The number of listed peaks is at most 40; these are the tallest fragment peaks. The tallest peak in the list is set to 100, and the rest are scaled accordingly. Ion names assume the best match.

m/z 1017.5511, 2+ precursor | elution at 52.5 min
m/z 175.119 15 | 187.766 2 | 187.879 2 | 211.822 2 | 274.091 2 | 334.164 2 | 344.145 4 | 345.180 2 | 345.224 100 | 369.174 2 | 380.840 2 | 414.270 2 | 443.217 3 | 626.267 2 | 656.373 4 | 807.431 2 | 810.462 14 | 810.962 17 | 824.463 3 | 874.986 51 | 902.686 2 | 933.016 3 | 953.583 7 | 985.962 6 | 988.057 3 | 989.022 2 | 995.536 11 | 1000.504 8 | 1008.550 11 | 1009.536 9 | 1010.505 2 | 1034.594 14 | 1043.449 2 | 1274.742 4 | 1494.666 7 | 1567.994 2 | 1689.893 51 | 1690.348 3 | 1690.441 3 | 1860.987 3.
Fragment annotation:
mz,ion
345.22,y3
1689.89,b17
874.99,y17²⁺
810.96,y16²⁺+i
175.12,y1
1034.59,y10
810.46,y16²⁺
1008.55,parent-H2O²⁺
1000.50,b10
656.37,y6
824.46,y8
807.43,y8-NH3
369.17,int(PVDG)
Top hit: VADEGATVTRPLPAPVDGLR
Confidence: highly likely, 90%
Other possibilities: -
Modified residues: none
Precursor error: -1.4 ppm
Backbone bonds with an ion: 7 of 19
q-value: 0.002
Protein match: Asparaginase (Pden_4244, A1B9W4)

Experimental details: Organism of origin: Paracoccus denitrificans SD1. Experimental condition: material: cells. Peptides were generated by digestion with trypsin. Fragmentation: HCD; instrument: Orbitrap Exploris 480.